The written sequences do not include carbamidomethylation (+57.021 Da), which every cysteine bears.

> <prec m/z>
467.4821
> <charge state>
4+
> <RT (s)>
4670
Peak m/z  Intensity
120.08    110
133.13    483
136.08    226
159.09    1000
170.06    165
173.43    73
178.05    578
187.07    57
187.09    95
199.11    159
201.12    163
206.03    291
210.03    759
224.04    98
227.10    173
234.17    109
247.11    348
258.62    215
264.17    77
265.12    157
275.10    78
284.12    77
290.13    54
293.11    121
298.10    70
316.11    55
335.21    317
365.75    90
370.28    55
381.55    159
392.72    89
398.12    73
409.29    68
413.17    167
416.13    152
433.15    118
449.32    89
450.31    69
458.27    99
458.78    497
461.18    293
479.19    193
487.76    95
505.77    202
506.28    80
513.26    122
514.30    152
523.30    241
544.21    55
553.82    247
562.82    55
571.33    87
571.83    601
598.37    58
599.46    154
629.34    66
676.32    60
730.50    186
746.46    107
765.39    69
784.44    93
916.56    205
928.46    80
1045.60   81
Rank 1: EYWMDPEGEMK(+4.03)PGR(+6.02)K(+4.03)
Est. probability: 99%
Mods: a SILAC label on K11, a heavy SILAC label on R14 and a SILAC label on K15 | Formula: C75[13C]6H113[2H]8N21O25S2 | Backbone bonds with an ion: 10 of 14 | Protein: Activated RNA polymerase II transcriptional coactivator p15 (SUB1, P53999) | Residues: 87-101 | Taxon: Homo sapiens | Measured neutral mass: 1865.899 Da | Order taken from the database: E1-Y2, G8-E9, G13-K15
Ion assignments:
159.09 imm W
571.83 y10++
458.78 y8++
133.13 y1-H2O
461.18 b3-H2O
523.30 y9++
136.08 imm Y
916.56 y8
479.19 b3
730.50 y6
227.10 internal PE
413.17 internal PEGE
381.55 y10+++
199.11 internal PE-CO
265.12 a2
599.46 y5
514.30 y9-H2O++
293.11 b2
234.17 y4++
365.75 y6++
1045.60 y9
275.10 b2-H2O
264.17 internal MK(+4.03)
284.12 internal PEG
298.10 internal EGE-H2O
450.31 y4-NH3
629.34 y11++
187.07 internal EG
316.11 internal EGE
370.28 y3
562.82 y10-H2O++
544.21 internal PEGEM

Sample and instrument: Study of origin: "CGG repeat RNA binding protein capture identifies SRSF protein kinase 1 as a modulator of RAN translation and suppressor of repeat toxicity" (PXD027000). The origin of the sample is Homo sapiens. The digestion used trypsin. Instrument: Orbitrap Fusion (fragmentation by HCD).